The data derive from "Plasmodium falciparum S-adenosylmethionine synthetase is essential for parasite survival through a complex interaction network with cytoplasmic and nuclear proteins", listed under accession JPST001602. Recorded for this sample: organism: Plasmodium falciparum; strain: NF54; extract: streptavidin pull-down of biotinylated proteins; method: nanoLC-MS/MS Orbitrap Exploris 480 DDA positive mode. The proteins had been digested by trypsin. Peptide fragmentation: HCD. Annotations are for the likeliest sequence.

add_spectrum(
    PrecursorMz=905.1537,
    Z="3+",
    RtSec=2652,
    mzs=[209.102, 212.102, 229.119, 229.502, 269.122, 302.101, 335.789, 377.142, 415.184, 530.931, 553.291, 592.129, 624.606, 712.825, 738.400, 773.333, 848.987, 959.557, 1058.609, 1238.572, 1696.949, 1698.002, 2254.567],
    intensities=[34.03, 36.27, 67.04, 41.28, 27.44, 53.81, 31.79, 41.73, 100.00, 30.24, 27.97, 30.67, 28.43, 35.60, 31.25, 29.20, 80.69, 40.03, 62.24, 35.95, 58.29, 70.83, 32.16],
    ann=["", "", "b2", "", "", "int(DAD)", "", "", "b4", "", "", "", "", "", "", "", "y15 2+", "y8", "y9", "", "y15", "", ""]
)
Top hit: IDADIFDNLPNLNSLVLTNNKLEK (60%)
Neutral mass: 2712.439 Da